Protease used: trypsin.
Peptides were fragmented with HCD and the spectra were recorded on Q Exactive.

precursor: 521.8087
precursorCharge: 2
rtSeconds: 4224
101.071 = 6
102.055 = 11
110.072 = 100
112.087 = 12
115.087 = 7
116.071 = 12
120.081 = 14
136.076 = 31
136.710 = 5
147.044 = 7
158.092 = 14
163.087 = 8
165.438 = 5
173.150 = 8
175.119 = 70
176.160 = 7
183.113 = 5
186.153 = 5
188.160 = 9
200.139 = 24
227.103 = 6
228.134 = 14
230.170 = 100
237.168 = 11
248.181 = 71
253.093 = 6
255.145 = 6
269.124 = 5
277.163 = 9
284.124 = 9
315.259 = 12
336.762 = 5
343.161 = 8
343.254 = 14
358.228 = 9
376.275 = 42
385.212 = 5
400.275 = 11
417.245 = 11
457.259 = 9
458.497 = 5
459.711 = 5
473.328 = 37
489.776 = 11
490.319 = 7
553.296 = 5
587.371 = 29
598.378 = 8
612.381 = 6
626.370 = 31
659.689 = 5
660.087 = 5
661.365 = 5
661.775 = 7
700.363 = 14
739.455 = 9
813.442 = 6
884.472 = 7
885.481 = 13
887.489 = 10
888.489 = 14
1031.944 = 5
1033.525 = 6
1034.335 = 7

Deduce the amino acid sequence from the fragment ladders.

Precursor neutral mass is 1041.603 Da (m/z 521.8087, charge state 2+).

y-ion series, C-terminus onward, starting at 19.018 (water plus a proton):
y1 175.119: +156.101 = R
y3 417.245: +242.126 = a gap that could be E + L/I
y ion 700.363: +283.118 = a gap that could be P + W
Last y ion to MH+: 342.25 = L/I with the terminal +229.16

b series read N-terminus first; origin at a proton (1.007):
b1 343.254: +342.247 = L/I with the terminal +229.16
b2 400.275: +57.021 = G
b4 626.370: +226.095 = a gap that could be E + P
b5 739.455: +113.085 = L/I
Subtracting water and the last b ion from MH+: 285.14 = a gap that could be E + R, or V + W

Given the precursor mass, the b ion at 739.455 and the y ion at 175.119 break bonds that are 129.04 apart: E

That gives (tmt)-LG<gap 226.095>LER; these steps do not settle the rest. Leu and Ile weigh the same, so both are written L.

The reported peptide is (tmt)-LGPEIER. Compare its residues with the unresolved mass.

- PE: calculated 226.095, observed 226.095
Whole peptide: calculated 1041.602 Da, measured 1041.603.

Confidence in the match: very likely
Peak assignments: [(102.055, "Imm-E"), (112.087, "Imm-R-NH3"), (158.092, "y1-NH3"), (175.119, "y1"), (230.170, "whole tag"), (315.259, "a1"), (343.254, "b1"), (400.275, "b2"), (417.245, "y3"), (598.378, "a4"), (626.370, "b4"), (700.363, "y6"), (739.455, "b5")]